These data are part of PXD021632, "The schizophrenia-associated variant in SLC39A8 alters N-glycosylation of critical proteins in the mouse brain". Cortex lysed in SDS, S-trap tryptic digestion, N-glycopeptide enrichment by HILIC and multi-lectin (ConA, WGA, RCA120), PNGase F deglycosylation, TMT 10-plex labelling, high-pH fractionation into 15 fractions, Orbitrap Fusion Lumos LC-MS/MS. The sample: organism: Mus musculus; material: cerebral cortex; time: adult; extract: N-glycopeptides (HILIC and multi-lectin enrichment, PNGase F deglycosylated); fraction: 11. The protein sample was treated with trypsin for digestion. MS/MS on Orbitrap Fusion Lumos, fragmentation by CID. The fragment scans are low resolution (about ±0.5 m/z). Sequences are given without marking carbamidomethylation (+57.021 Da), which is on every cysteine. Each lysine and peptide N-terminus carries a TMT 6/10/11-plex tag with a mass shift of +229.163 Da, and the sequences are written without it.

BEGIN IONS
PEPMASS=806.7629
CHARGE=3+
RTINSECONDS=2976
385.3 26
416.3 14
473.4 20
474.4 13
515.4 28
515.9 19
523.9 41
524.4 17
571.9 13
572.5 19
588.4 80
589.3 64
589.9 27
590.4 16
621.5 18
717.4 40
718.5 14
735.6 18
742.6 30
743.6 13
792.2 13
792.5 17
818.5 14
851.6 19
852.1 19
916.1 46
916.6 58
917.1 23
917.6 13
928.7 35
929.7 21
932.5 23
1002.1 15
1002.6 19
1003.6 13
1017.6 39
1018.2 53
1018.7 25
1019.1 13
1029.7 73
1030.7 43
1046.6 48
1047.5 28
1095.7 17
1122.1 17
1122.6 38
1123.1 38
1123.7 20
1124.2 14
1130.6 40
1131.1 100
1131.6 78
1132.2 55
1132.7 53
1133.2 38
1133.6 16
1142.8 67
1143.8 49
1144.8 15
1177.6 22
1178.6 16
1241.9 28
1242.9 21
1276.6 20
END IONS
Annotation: 385.3 = y3, 416.3 = b2, 473.4 = b3, 523.9 = b8(2+), 571.9 = y7(2+), 588.4 = b4, 621.5 = y8(2+), 717.4 = b5, 718.5 = b5 M+1, 742.6 = y4, 743.6 = y4 M+1, 792.2 = y11-18(2+), 818.5 = b6, 851.6 = y12(2+), 916.1 = y13(2+), 928.7 = y5, 929.7 = y5 M+1, 932.5 = b7, 1002.1 = y15(2+), 1017.6 = b14(2+), 1029.7 = y6, 1030.7 = y6 M+1, 1046.6 = b8, 1047.5 = b8 M+1, 1122.6 = b16(2+), 1142.8 = y7, 1143.8 = y7 M+1, 1177.6 = b9, 1178.6 = b9 M+1, 1241.9 = y8, 1242.9 = y8 M+1, 1276.6 = b10
Sequences that fit:
* GEGN(+0.98)ETNNMVITWKPLR (prob. 98%)
Formula: C100[13C]8H174N26[15N]2O32S
Calculated mass: 2417.2779 Da
Precursor error: -4.5 ppm
Explained intensity: 50%
Cleavages seen: 14 of 16
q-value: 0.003
Order not shown by the fragments: G1-E2, P15-L16